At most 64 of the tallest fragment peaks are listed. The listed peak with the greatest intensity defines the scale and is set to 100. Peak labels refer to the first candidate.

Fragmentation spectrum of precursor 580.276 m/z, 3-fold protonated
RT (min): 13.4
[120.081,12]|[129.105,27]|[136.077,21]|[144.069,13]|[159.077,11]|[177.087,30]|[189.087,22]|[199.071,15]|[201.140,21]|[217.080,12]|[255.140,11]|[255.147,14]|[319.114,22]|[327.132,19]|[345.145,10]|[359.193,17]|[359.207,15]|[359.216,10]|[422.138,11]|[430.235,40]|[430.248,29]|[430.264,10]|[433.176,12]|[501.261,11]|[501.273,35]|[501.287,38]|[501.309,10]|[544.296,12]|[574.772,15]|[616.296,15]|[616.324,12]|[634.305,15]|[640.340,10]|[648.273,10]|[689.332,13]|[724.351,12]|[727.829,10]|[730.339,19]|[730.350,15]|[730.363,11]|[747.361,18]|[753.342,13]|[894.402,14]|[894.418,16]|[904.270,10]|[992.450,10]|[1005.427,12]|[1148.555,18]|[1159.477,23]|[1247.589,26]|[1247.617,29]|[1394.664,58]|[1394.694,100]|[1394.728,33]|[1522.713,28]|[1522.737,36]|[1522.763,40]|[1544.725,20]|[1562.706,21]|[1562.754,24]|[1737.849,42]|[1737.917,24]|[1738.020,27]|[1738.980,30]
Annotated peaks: 359.207 is y3 | 430.235 is y4 | 501.273 is y5 | 616.296 is y6 | 730.350 is y7 | 992.450 is y9 | 1148.555 is y10 | 574.772 is y10++ | 1247.617 is y11 | 1394.694 is y12 | 1522.737 is y13 | 217.080 is b2 | 345.145 is b3 | 255.147 is y2-NH3 | 689.332 is y12-NH3++ | 199.071 is b2-H2O | 327.132 is b3-H2O | 189.087 is a2 | 120.081 is Imm-F
Putative peptide: DTQFVRFDNDAASPR (almost certain, 99%)
Molecular formula: C74H111N23O26
Intensity explained: 33%
Bond coverage: 10 of 14
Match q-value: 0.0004
From protein: HLA class I histocompatibility antigen, alpha chain E (HLA-E, P13747)
Location: 51-65
Protein's organism: Homo sapiens
Observed mass: 1737.806 Da

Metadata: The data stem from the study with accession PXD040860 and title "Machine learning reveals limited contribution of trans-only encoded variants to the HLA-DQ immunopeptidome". Sample species: Homo sapiens. Sample conditions: run type: fraction series; strain: IHW09090; material: HLA-homozygous B lymphoblastoid cells; medium: RPMI with 15% fetal bovine serum and sodium pyruvate; extract: HLA-DQ-bound peptides (SPVL3 antibody affinity eluate); fraction: RP-HPLC fraction 20. Note that the peptides were measured with no protease digestion. Data were collected on TripleTOF 5600.